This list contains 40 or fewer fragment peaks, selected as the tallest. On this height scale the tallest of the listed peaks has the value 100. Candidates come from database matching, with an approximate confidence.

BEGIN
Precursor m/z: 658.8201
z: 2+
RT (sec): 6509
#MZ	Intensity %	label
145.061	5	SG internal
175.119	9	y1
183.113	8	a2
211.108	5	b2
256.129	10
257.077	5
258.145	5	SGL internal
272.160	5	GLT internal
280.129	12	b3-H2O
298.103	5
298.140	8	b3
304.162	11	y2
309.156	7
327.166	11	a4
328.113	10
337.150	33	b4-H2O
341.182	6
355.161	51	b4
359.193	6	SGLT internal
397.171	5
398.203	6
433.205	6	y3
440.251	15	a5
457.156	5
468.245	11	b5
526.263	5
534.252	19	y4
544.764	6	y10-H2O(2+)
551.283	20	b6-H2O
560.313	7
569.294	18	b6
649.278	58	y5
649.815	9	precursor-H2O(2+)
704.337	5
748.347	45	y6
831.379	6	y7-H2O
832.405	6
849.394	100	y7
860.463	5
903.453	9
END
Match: [Gln->pyro-Glu]-QVSGLTVDTEER (prob. 0.99)
Modified residues: cyclisation to pyroglutamate on the N-terminus; Explained intensity: 83%; Cleavages seen: 10 of 11; Protein: Eukaryotic translation initiation factor 4 gamma 3 (EIF4G3, O43432); Residues: 776-787; Observed mass: 1315.626 Da; Residues the ladder does not order: Q1-V2

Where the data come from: Sample origin: Homo sapiens. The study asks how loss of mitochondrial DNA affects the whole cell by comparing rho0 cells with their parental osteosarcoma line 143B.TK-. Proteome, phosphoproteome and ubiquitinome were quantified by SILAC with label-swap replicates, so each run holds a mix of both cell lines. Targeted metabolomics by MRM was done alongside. The proteins underwent trypsin digestion. Fragmentation mode: HCD.